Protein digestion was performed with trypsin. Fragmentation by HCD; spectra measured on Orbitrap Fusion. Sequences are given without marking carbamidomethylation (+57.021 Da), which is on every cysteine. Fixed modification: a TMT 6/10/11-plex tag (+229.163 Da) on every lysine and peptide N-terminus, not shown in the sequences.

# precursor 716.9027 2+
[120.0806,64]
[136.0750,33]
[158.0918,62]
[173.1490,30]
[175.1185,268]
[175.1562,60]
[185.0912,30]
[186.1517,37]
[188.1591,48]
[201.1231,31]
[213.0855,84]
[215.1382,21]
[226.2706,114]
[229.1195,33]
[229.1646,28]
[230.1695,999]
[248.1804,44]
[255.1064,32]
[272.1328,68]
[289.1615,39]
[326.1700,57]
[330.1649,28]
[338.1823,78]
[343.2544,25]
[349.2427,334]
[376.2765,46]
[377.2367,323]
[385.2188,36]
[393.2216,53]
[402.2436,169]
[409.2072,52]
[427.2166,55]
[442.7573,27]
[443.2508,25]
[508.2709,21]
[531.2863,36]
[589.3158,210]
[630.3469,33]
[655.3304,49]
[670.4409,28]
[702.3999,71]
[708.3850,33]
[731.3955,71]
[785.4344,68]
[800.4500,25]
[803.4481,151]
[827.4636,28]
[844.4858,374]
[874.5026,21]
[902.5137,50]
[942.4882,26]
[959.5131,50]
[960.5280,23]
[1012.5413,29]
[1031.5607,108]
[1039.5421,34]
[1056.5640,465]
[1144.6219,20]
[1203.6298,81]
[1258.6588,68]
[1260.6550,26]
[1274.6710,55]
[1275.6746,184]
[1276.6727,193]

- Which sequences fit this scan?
  FPDLTVELNR
Conf.: 99%

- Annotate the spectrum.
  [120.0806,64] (imm. F)
[136.0750,33] (n/a)
[158.0918,62] (y1-NH3)
[173.1490,30] (n/a)
[175.1185,268] (y1)
[175.1562,60] (n/a)
[185.0912,30] (int PD-CO)
[186.1517,37] (n/a)
[188.1591,48] (n/a)
[201.1231,31] (int TV)
[213.0855,84] (int PD)
[215.1382,21] (int LT)
[226.2706,114] (n/a)
[229.1195,33] (int DL)
[229.1646,28] (n/a)
[230.1695,999] (tag ion)
[248.1804,44] (n/a)
[255.1064,32] (n/a)
[272.1328,68] (y2-NH3)
[289.1615,39] (y2)
[326.1700,57] (int PDL)
[330.1649,28] (int DLT)
[338.1823,78] (n/a)
[343.2544,25] (n/a)
[349.2427,334] (a1)
[376.2765,46] (n/a)
[377.2367,323] (b1)
[385.2188,36] (y3-NH3)
[393.2216,53] (n/a)
[402.2436,169] (y3)
[409.2072,52] (n/a)
[427.2166,55] (int PDLT)
[442.7573,27] (n/a)
[443.2508,25] (int LTVE)
[508.2709,21] (n/a)
[531.2863,36] (y4)
[589.3158,210] (b3)
[630.3469,33] (y5)
[655.3304,49] (int PDLTVE)
[670.4409,28] (n/a)
[702.3999,71] (b4)
[708.3850,33] (p-NH3^2+)
[731.3955,71] (y6)
[785.4344,68] (b5-H2O)
[800.4500,25] (n/a)
[803.4481,151] (b5)
[827.4636,28] (y7-NH3)
[844.4858,374] (y7)
[874.5026,21] (n/a)
[902.5137,50] (b6)
[942.4882,26] (y8-NH3)
[959.5131,50] (y8)
[960.5280,23] (n/a)
[1012.5413,29] (n/a)
[1031.5607,108] (b7)
[1039.5421,34] (y9-NH3)
[1056.5640,465] (y9)
[1144.6219,20] (n/a)
[1203.6298,81] (n/a)
[1258.6588,68] (n/a)
[1260.6550,26] (n/a)
[1274.6710,55] (n/a)
[1275.6746,184] (n/a)
[1276.6727,193] (n/a)

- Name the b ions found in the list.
  b1, b3, b4, b5, b6 and b7.

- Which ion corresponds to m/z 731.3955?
  The annotation at m/z 731.3955 is y6, which stands for the last 6 residues (TVELNR), charge 1+.